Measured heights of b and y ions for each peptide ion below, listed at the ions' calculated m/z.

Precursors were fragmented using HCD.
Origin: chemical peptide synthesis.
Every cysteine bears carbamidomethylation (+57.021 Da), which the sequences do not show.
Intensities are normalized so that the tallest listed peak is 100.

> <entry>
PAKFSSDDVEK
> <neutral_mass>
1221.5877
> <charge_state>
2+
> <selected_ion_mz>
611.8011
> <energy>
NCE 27
147.113 22 y1
169.097 22 b2
276.155 11 y2
297.192 29 b3
375.224 15 y3
424.693 2 b8++
444.261 27 b4
474.227 2 b9++
490.251 10 y4
527.756 90 y9++
531.293 6 b5
538.748 3 b10++
563.275 38 y10++
605.278 4 y5
692.310 11 y6
733.352 6 b7
779.342 62 y7
848.378 17 b8
926.410 100 y8
947.447 11 b9
1054.505 27 y9
1076.490 18 b10
1125.542 16 y10

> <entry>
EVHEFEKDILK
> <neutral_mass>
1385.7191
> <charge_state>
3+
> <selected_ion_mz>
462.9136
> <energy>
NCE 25
147.113 40 y1
229.118 12 b2
260.197 10 y2
308.705 7 y5++
366.177 5 b3
373.281 13 y3
446.761 12 y7++
450.217 6 b7++
488.308 18 y4
495.220 3 b4
507.730 7 b8++
511.282 21 y8++
564.272 11 b9++
579.811 100 y9++
616.403 8 y5
620.814 12 b10++
629.346 8 y10++
642.288 3 b5
745.445 2 y6
771.331 5 b6
892.514 5 y7
899.426 2 b7
1014.453 1 b8
1021.556 3 y8
1127.537 2 b9

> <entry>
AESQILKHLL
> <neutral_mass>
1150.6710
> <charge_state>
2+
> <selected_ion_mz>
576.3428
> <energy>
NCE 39
132.102 7 y1
201.087 100 b2
245.186 17 y2
288.119 11 b3
368.758 2 y6++
382.245 78 y3
416.178 13 b4
432.787 1 y7++
454.253 3 b8++
476.303 6 y8++
510.340 30 y4
529.262 9 b5
540.824 1 y9++
623.424 28 y5
642.346 4 b6
736.508 15 y6
864.567 3 y7
907.500 1 b8
951.599 8 y8

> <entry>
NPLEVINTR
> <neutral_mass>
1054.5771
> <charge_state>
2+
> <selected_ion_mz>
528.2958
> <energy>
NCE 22
175.119 3 y1
212.103 26 b2
276.167 6 y2
325.187 43 b3
390.210 27 y3
422.748 25 y7++
454.230 36 b4
471.274 89 y8++
503.294 60 y4
553.298 20 b5
602.362 77 y5
666.382 7 b6
731.405 100 y6
780.425 2 b7
844.489 34 y7

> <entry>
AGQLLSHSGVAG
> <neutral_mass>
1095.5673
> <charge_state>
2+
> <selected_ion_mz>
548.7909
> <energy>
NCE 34
129.066 37 b2
147.076 87 y2
246.145 3 y3
257.124 100 b3
370.208 25 b4
390.198 3 y5
426.222 8 b9++
475.756 15 b10++
483.293 5 b5
511.275 1 b11++
527.257 21 y6
570.325 3 b6
614.289 35 y7
707.383 7 b7
727.373 45 y8
794.416 7 b8
840.457 35 y9
851.437 63 b9
950.505 49 b10
1025.537 3 y11

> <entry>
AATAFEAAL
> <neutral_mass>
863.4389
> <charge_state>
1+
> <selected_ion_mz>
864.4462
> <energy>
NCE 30
132.102 12 y1
143.081 19 b2
203.139 16 y2
244.129 75 b3
274.176 10 y3
315.166 100 b4
403.219 7 y4
462.235 74 b5
550.287 10 y5
591.277 70 b6
662.314 67 b7
733.352 19 b8

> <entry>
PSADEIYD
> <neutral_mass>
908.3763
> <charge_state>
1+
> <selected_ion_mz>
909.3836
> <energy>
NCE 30
185.092 11 b2
256.129 17 b3
297.108 5 y2
371.156 63 b4
500.199 100 b5
613.283 36 b6
776.346 6 b7

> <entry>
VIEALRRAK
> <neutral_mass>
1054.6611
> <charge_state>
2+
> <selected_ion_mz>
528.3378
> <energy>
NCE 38
147.113 35 y1
213.160 100 b2
218.150 12 y2
342.202 27 b3
357.740 92 y6++
374.251 19 y3
413.239 15 b4
419.767 46 b7++
422.262 19 y7++
455.285 15 b8++
478.804 31 y8++
530.352 8 y4
714.473 15 y6
843.516 35 y7

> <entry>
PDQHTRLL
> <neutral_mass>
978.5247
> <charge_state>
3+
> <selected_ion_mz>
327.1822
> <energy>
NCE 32
132.102 10 y1
213.087 20 b2
245.186 6 y2
320.200 24 y5++
341.146 4 b3
368.180 3 b6++
401.287 23 y3
424.722 3 b7++
441.743 3 y7++
502.335 100 y4
639.394 51 y5
767.452 2 y6

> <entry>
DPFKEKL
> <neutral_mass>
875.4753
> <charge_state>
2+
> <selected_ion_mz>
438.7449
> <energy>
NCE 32
132.102 18 y1
213.087 19 b2
260.197 19 y2
332.705 6 y5++
360.155 8 b3
381.231 100 y6++
389.239 17 y3
488.250 3 b4
517.334 34 y4
617.293 7 b5
664.403 52 y5
761.456 7 y6

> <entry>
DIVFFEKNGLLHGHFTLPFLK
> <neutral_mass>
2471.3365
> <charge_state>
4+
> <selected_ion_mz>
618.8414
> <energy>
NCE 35
147.113 38 y1
229.118 100 b2
260.197 23 y2
328.187 23 b3
501.792 8 y8++
504.318 35 y4
530.303 12 y9++
574.667 8 y15+++
598.832 15 y10++
617.402 4 y5
617.681 4 y16+++
655.374 8 y11++
666.703 38 y17+++
715.726 62 y18+++
718.450 8 y6
740.427 8 y13++
748.749 58 y19+++
797.449 15 y14++
861.496 12 y15++
865.518 8 y7
926.017 12 y16++
999.552 12 y17++
1059.599 8 y9